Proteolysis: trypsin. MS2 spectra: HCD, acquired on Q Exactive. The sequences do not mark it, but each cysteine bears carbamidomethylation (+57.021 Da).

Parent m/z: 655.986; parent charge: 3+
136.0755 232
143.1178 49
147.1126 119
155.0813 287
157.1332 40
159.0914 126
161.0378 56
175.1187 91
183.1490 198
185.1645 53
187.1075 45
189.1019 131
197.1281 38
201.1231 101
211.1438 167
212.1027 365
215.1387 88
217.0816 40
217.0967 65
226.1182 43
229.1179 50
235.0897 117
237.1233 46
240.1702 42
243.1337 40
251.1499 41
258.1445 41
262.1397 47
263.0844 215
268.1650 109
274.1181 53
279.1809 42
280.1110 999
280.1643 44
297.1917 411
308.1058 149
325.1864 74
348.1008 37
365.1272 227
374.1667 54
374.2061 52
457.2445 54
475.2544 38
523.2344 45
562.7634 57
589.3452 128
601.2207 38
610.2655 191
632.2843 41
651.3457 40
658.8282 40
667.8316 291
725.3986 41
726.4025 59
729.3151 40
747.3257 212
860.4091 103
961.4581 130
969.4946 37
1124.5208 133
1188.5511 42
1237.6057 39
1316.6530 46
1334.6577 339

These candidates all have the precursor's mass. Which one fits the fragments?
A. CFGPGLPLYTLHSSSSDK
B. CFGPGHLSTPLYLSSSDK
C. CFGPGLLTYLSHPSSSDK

Choice A (CFGPGLPLYTLHSSSSDK).

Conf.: confident
Fragment ions:
136.08	immonium Y
147.11	y1
155.08	internal-GP
183.15	internal-LP-CO
197.13	internal-TL-H2O
211.14	internal-LP
212.10	internal-GPG
215.14	internal-TL
251.15	internal-LH
262.14	y2
268.17	internal-PGL
280.11	a2
308.11	b2
325.19	internal-GPGL
365.13	b3
374.17	y7++
374.21	internal-PLY
475.25	internal-PLYT
523.23	y5
562.76	y10++
610.27	y6
632.28	b6
658.83	y12-H2O++
667.83	y12++
725.40	internal-PLYTLH
729.32	y7-H2O
747.33	y7
860.41	y8
961.46	y9
1124.52	y10
1237.61	y11
1316.65	y12-H2O
1334.66	y12